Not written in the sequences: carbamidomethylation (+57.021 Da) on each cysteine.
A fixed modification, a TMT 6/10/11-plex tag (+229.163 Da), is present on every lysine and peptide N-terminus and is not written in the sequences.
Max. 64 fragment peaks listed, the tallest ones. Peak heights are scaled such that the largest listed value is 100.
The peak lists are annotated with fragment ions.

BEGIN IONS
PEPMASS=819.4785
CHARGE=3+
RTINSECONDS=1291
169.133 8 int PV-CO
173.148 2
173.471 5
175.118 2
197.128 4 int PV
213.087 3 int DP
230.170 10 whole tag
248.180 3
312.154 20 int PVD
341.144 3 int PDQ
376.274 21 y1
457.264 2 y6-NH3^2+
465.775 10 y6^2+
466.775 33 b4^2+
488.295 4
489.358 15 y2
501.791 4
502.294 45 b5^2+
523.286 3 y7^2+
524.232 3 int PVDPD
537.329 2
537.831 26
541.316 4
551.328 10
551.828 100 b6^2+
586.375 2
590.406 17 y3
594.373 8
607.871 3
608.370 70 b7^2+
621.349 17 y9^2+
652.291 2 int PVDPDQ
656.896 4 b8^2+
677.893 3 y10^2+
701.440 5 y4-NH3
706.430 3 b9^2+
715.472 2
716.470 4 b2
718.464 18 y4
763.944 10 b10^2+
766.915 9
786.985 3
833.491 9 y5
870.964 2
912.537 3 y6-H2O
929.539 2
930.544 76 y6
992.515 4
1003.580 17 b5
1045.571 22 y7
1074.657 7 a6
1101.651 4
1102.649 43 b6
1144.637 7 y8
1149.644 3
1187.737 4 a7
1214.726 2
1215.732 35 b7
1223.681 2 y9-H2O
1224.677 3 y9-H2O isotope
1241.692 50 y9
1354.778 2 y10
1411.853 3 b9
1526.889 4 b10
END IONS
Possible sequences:
  KETDAVIPVDPDQTLK	99%
Formula: C101[13C]12H189N22[15N]3O34
Share of listed intensity explained: 87%
Cleavages seen: 13 of 15
Taxon: Chaetomium thermophilum
Precursor neutral mass: 2455.414 Da
Order not fixed by the main ion series: K1-E2, T3-D4

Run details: Sample organism: Thermochaetoides thermophila. Digest: trypsin. MS2 spectra: HCD, acquired on Q Exactive Plus.